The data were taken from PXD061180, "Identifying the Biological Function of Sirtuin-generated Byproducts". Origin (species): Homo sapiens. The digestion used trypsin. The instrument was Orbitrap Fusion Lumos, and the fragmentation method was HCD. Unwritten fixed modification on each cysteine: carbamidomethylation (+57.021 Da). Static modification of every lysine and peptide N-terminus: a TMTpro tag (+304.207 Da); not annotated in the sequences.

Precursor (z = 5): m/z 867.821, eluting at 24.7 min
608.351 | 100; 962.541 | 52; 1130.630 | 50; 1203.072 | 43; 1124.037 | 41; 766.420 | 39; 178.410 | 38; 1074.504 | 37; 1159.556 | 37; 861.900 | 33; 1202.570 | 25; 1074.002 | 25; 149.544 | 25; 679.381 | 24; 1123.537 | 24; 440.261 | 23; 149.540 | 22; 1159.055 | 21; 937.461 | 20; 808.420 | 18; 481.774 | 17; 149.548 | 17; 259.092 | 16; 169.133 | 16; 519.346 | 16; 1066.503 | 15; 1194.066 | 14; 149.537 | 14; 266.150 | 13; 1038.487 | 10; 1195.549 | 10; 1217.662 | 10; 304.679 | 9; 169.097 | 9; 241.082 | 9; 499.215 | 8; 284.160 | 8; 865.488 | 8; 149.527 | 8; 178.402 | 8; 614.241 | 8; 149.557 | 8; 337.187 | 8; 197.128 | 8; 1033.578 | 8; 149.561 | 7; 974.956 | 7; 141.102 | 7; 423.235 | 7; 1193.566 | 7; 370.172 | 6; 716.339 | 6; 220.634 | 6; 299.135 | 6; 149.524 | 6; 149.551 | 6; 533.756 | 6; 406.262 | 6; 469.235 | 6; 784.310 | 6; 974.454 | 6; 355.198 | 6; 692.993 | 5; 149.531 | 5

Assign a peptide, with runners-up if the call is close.
  TLCEEEEEGQGRPQQAVASPSNAEDTSPAPVSAPAPPAR (0.99)

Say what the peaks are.
141.102 = internal PA-CO, 169.097 = internal PA, 169.133 = internal PV-CO, 197.128 = internal PV, 220.634 = y4^2, 241.082 = internal EE-H2O, 259.092 = internal EE, 266.150 = internal PAP, 284.160 = internal PVS, 299.135 = internal PSN, 304.679 = y6^2, 337.187 = internal APAP, 355.198 = internal VASP, 370.172 = internal PSNA, 406.262 = b1, 423.235 = y4-NH3, 440.261 = y4, 481.774 = y10^2, 499.215 = internal PSNAE, 519.346 = b2, 608.351 = y6, 614.241 = internal PSNAED, 679.381 = b3, 766.420 = y8, 808.420 = b4, 861.900 = b12^2, 865.488 = y9, 937.461 = b5, 962.541 = y10, 974.454 = b14^2, 974.956 = b14^2 isotope, 1033.578 = y11, 1038.487 = b15^2, 1066.503 = b6, 1074.002 = b16^2, 1074.504 = b16^2 isotope, 1123.537 = b17^2, 1124.037 = b17^2 isotope, 1130.630 = y12, 1159.055 = b18^2, 1159.556 = b18^2 isotope, 1193.566 = b19-H2O^2, 1194.066 = b19-NH3^2, 1195.549 = b7, 1202.570 = b19^2, 1203.072 = b19^2 isotope, 1217.662 = y13

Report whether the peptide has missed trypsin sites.
No site was missed.

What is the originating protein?
EH domain-binding protein 1-like protein 1 (EHBP1L1, Q8N3D4), residues 219 to 257.

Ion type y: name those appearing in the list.
y4, y6, y8, y9, y10, y11, y12 and y13.